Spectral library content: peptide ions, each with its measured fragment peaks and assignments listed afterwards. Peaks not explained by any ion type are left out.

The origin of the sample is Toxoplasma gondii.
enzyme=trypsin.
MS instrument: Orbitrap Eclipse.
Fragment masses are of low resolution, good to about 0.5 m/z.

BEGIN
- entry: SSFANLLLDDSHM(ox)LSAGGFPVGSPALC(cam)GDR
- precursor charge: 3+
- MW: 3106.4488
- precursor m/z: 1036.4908
mz=120.11 int=24 <immonium F>
mz=175.05 int=14 <b2 or y1>
mz=197.19 int=9 <b4++>
mz=304.15 int=11 <b3-H2O>
mz=322.17 int=11 <b3>
mz=393.20 int=8 <b4>
mz=490.17 int=9 <y4-NH3 or b5-NH3>
mz=507.25 int=15 <y4 or b5>
mz=564.98 int=56 <y11++>
mz=602.43 int=12 <b6-H2O or y5-H2O>
mz=603.26 int=12 <b6-NH3 or y5-NH3>
mz=620.39 int=15 <y5 or b6>
mz=638.65 int=13 <y12++>
mz=788.46 int=35 <y7>
mz=789.51 int=21 <y7 M+1>
mz=875.47 int=9 <y8>
mz=879.74 int=7 <b17-H2O++>
mz=916.98 int=8 <b18++>
mz=932.58 int=68 <y9>
mz=933.63 int=30 <y9 M+1>
mz=981.74 int=8 <b19-H2O++>
mz=1031.57 int=17 <y10>
mz=1032.60 int=12 <y10 M+1>
mz=1128.67 int=100 <y11>
mz=1129.64 int=76 <y11 M+1>
mz=1188.23 int=8 <y23++>
mz=1244.99 int=15 <y24++ or b25++>
mz=1275.68 int=9 <y12>
mz=1332.75 int=8 <y13>
mz=1333.78 int=8 <y13 M+1>
mz=1389.75 int=19 <y14>
mz=1390.74 int=13 <y14 M+1>
END
Confidence: 99%